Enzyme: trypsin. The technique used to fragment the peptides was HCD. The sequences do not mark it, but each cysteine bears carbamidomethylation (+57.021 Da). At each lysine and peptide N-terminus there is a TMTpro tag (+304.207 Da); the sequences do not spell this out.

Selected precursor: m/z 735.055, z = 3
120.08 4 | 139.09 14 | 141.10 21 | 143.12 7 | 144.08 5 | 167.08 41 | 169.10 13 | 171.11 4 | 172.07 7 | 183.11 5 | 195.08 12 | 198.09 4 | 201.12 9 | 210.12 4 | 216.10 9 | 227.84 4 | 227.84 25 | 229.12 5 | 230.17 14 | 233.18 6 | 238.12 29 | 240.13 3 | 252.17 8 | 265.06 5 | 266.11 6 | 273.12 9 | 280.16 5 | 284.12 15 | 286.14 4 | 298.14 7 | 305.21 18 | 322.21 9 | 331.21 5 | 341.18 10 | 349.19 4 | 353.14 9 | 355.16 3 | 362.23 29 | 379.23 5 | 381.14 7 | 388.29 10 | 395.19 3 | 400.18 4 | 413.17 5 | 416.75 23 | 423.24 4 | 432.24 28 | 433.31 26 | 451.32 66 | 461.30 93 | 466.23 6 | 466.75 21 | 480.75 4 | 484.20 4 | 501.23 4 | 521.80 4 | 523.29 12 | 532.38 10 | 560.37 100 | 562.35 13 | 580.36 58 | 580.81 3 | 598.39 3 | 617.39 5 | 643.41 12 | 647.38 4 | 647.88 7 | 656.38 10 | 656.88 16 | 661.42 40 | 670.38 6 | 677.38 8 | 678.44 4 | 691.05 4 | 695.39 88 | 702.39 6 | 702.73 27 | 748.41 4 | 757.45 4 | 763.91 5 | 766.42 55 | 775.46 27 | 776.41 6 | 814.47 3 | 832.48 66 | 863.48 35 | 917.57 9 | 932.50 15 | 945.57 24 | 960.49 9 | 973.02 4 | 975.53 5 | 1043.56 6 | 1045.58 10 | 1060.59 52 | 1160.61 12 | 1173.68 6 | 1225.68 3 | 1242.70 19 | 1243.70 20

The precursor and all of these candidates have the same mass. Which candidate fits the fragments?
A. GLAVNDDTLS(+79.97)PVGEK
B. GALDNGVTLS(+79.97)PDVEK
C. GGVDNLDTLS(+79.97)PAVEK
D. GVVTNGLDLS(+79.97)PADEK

GVVTNGLDLS(+79.97)PADEK, labeled D. b and y ions matched to peaks: 3 for A, 3 for B, 3 for C and 15 for D.

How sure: 99%
Peak annotations: 451.32 y1 | 580.36 y2 | 695.39 y3 | 766.42 y4 | 863.48 y5 | 432.24 y5^2+ | 362.23 b1 | 461.30 b2 | 560.37 b3 | 661.42 b4 | 775.46 b5 | 832.48 b6 | 945.57 b7 | 1060.59 b8 | 1173.68 b9 | 562.35 y2-H2O | 677.38 y3-H2O | 748.41 y4-H2O | 423.24 y5-H2O^2+ | 932.50 y6-H3PO4 | 466.75 y6-H3PO4^2+ | 1045.58 y7-H3PO4 | 523.29 y7-H3PO4^2+ | 1160.61 y8-H3PO4 | 580.81 y8-H3PO4^2+ | 643.41 b4-H2O | 757.45 b5-H2O | 814.47 b6-H2O | 1043.56 b8-NH3 | 1242.70 b10-H3PO4 | 433.31 a2 | 532.38 a3 | 917.57 a7 | 702.39 precursor-H3PO4^3+ | 141.10 internal PA-CO | 143.12 internal GL-CO | 144.08 internal NG-CO | 169.10 internal PA | 171.11 internal GL | 172.07 internal NG | 183.11 internal VT-H2O | 198.09 internal TN-H2O | 201.12 internal VT | 216.10 internal TN | 229.12 internal LD | 265.06 internal S(+79.97)P | 273.12 internal TNG | 284.12 internal PAD | 286.14 internal GLD | 400.18 internal NGLD | 413.17 internal PADE | 305.21 tag ion | 1243.70 b10-H3PO4 13C